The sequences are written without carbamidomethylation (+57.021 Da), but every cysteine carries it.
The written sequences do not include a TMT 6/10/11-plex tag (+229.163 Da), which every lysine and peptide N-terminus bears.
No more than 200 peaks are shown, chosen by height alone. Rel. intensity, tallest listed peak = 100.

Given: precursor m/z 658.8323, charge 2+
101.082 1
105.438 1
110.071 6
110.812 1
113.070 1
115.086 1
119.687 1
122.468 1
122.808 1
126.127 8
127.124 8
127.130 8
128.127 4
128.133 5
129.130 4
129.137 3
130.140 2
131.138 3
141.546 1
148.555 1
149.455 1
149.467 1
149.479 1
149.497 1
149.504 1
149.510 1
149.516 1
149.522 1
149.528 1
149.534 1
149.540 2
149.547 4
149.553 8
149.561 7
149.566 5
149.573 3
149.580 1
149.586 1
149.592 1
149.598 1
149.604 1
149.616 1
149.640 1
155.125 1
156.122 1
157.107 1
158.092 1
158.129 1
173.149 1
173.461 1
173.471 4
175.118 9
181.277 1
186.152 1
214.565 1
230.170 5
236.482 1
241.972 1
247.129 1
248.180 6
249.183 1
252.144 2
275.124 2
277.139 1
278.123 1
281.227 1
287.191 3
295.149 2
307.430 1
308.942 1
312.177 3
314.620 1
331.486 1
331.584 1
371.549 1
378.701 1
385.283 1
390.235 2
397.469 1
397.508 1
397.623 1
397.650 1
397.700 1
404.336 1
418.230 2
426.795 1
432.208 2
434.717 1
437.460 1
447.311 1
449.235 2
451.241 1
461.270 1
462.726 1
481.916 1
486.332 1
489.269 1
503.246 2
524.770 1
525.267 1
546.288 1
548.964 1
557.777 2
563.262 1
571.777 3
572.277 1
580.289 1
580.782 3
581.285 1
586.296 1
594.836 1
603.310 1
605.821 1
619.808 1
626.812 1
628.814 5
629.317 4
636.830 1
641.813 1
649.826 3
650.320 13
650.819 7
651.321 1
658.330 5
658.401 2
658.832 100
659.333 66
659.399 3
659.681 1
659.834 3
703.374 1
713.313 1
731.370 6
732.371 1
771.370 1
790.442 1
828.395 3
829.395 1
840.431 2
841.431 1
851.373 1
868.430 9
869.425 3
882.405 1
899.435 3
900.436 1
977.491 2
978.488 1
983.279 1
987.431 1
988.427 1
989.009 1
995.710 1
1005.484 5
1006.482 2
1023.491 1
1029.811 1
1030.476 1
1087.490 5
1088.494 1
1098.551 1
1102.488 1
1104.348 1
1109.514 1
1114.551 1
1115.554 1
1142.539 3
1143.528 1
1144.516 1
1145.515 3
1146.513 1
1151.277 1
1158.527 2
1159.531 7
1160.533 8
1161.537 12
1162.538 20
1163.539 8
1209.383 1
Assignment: GMAGGQHHHR
Certainty: near certain, 99%
Elemental formula: C51[13C]4H86N21[15N]O14S
Monoisotopic mass: 1315.6519 Da
Mass error: -1.4 ppm
Bonds covered: 9 of 9
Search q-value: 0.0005
Taxon: Chaetomium thermophilum
Order not shown by the fragments: none
Peak identities:
m/z 175.118: y1
m/z 312.177: y2
m/z 449.235: y3
m/z 586.296: y4
m/z 771.370: y6
m/z 828.395: y7
m/z 899.435: y8
m/z 1030.476: y9
m/z 287.191: b1
m/z 418.230: b2
m/z 489.269: b3
m/z 546.288: b4
m/z 603.310: b5
m/z 731.370: b6
m/z 868.430: b7
m/z 434.717: b7^2+
m/z 1005.484: b8
m/z 503.246: b8^2+
m/z 1142.539: b9
m/z 571.777: b9^2+
m/z 157.107: y1-H2O
m/z 158.092: y1-NH3
m/z 295.149: y2-NH3
m/z 432.208: y3-NH3
m/z 882.405: y8-NH3
m/z 563.262: b9-NH3^2+
m/z 390.235: a2
m/z 461.270: a3
m/z 703.374: a6
m/z 840.431: a7
m/z 977.491: a8
m/z 1114.551: a9
m/z 649.826: precursor-H2O^2+
m/z 650.320: precursor-NH3^2+
m/z 658.832: precursor^2+
m/z 110.071: imm H
m/z 230.170: whole tag
m/z 126.127: tag reporter
m/z 127.124: tag reporter
m/z 127.130: tag reporter
m/z 128.127: tag reporter
m/z 128.133: tag reporter
m/z 129.130: tag reporter
m/z 129.137: tag reporter
m/z 130.140: tag reporter
m/z 131.138: tag reporter
m/z 572.277: b9^2+ isotope
m/z 650.819: precursor-NH3^2+ isotope
m/z 651.321: precursor-NH3^2+ 2nd isotope
m/z 659.333: precursor^2+ isotope
m/z 659.834: precursor^2+ 2nd isotope
m/z 732.371: b6 isotope
m/z 829.395: y7 isotope
m/z 841.431: a7 isotope
m/z 900.436: y8 isotope
m/z 978.488: a8 isotope
m/z 1006.482: b8 isotope
m/z 1115.554: a9 isotope

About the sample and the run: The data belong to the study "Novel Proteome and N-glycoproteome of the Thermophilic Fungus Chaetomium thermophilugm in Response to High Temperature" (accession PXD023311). Species of origin: Thermochaetoides thermophila. The sample: strain: CGMCC 3.17990; material: mycelium; medium: CCM medium; time: 3 days growth; temperature: 30, 50 and 55 °C mixed in one TMT set; fraction: 5. Digestion was done with trypsin. Tandem mass spectra were obtained on Q Exactive Plus by means of HCD fragmentation.